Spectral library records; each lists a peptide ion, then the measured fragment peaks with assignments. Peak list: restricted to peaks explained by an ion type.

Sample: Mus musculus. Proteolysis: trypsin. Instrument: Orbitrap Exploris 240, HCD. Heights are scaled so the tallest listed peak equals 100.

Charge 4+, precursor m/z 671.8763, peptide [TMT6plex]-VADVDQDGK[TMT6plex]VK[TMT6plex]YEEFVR
120.081 21 imm(F)
175.119 59 y1
230.170 100 whole tag
301.243 21 a1
329.238 36 b1
400.275 12 b2
421.255 15 y3
515.302 70 b3
550.298 13 y4
571.674 99 y10(3+)
614.371 16 b4
652.702 67 y12(3+)
667.623 18 p-17(4+)
667.872 13 p-17(4+) 13C
724.067 29 y14(3+)
729.397 67 b5
755.415 36 b14(3+)
786.089 24 y16(3+)
804.438 14 b15(3+)
857.008 14 y10(2+)
972.482 51 b7
P(correct): 0.99

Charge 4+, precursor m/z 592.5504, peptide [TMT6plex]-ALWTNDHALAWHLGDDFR
110.071 100 imm(H)
120.081 29 imm(F)
159.091 55 imm(W)
175.119 19 y1
230.170 40 whole tag
322.187 49 y2
414.291 17 b2
534.277 23 b7(2+)
569.795 35 b8(2+)
609.262 27 y5
626.337 15 b9(2+)
661.855 19 b10(2+)
722.345 29 y6
930.485 21 b6
P(correct): 0.98

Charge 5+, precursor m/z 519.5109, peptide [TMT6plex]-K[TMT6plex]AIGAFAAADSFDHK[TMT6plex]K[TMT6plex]
110.071 14 imm(H)
120.081 50 imm(F)
143.081 5 int AA
230.170 20 whole tag
290.869 11 y3(3+)
367.270 13 y2(2+)
376.275 17 y1
378.233 5 y5(3+)
407.245 12 y6(3+)
414.789 16 b4(2+)
435.799 47 y3(2+)
445.587 6 y7(3+)
450.307 66 b5(2+)
469.266 5 y8(3+)
493.313 33 y4(2+)
523.841 89 b6(2+)
559.360 100 b7(2+)
566.847 17 y5(2+)
594.878 46 b8(2+)
610.362 33 y6(2+)
630.397 10 b9(2+)
667.876 34 y7(2+)
687.909 23 b10(2+)
703.394 22 y8(2+)
738.913 12 y9(2+)
P(correct): 0.99

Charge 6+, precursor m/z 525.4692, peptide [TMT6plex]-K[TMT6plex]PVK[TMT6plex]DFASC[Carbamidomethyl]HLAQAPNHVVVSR
110.071 100 imm(H)
175.119 6 y1
200.103 7 int AQ
212.103 5 int PN
230.170 6 whole tag
245.124 5 y2-17
294.217 5 b1(2+)
361.219 8 y3
419.282 12 b5(3+)
454.257 4 y8(2+)
460.287 34 y4
491.984 6 b7(3+)
520.995 9 b8(3+)
559.357 16 y5
574.339 20 b9(3+)
620.025 13 b10(3+)
628.420 4 b5(2+)
657.719 7 b11(3+)
681.398 6 b12(3+)
780.988 4 b8(2+)
861.003 6 b9(2+)
907.510 10 y8
P(correct): 0.99